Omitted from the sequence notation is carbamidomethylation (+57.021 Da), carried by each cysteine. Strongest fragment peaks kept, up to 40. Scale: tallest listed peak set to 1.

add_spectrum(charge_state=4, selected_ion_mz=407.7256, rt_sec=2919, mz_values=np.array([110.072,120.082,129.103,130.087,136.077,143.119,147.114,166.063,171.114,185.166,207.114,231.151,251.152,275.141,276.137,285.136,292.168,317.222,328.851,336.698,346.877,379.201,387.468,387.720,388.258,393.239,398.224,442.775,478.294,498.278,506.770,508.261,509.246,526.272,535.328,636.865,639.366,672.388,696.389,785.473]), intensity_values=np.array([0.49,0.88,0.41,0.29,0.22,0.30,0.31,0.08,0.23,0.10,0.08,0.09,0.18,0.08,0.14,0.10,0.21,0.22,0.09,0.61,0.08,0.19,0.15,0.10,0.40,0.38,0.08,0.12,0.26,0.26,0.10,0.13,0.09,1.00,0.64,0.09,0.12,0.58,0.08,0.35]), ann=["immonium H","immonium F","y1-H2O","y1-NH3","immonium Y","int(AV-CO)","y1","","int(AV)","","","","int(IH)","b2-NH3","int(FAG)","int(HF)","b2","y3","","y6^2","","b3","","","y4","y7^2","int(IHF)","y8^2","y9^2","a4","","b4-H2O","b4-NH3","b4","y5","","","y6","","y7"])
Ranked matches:
  KYSFM[+15.9949]AVIHFAGLK | 0.99
Modified residues: oxidation on M5
Chemical formula: C78H118N18O18S
Cleavages seen: 11 of 13
Protein: UDP-glucose 4-epimerase (GALE, Q14376)
Taxon: Homo sapiens
Observed mass: 1626.873 Da
Stretches of unproven order: K1-Y2, G12-L13

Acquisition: Species: Homo sapiens. Enzyme: trypsin. The fragmentation method was HCD.